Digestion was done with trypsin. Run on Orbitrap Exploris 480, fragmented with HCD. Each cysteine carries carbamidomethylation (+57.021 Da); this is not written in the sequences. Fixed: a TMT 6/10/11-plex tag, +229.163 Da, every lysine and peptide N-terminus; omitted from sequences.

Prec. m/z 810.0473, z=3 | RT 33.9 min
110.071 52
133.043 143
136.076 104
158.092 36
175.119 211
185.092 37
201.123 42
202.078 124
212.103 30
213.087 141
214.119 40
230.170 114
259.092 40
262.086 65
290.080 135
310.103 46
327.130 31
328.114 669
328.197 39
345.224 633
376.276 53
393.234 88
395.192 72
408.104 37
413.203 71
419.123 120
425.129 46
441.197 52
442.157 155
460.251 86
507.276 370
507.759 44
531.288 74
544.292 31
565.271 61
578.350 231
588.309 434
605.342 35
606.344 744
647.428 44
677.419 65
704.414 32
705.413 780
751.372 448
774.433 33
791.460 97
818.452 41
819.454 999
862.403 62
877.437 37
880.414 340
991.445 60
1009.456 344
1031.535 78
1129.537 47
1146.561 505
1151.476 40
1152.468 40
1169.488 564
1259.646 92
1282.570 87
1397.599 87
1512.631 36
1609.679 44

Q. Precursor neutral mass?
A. The value is 2427.120 Da, the product of (m/z − 1.00728) and 3.

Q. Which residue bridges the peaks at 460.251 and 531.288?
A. The gap amounts to 71.037; the matching residue is alanine (A) at residue mass 71.037.

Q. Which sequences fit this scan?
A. YNVVNPDDICEEYGADGLR
Conf.: 0.99

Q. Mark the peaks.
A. 175.119: y1, 345.224: y3, 460.251: y4, 531.288: y5, 588.309: y6, 751.372: y7, 880.414: y8, 1009.456: y9, 1169.488: y10, 1282.570: y11, 1397.599: y12, 1512.631: y13, 1609.679: y14, 393.234: b1, 507.276: b2, 606.344: b3, 705.413: b4, 819.454: b5, 1031.535: b7, 1146.561: b8, 1259.646: b9, 158.092: y1-NH3, 328.197: y3-NH3, 862.403: y8-H2O, 991.445: y9-H2O, 1151.476: y10-H2O, 1152.468: y10-NH3, 1129.537: b8-NH3, 578.350: a3, 677.419: a4, 791.460: a5, 185.092: internal PD-CO, 212.103: internal NP, 213.087: internal PD, 214.119: internal NV, 259.092: internal EE, 262.086: internal CE-CO, 290.080: internal CE, 327.130: internal NPD, 328.114: internal PDD, 419.123: internal CEE, 441.197: internal PDDI, 442.157: internal NPDD, 133.043: imm C(cam), 136.076: imm Y, 230.170: intact tag

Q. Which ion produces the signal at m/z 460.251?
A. The ion at m/z 460.251 is y4, corresponding to the last 4 residues (DGLR), charge 1+.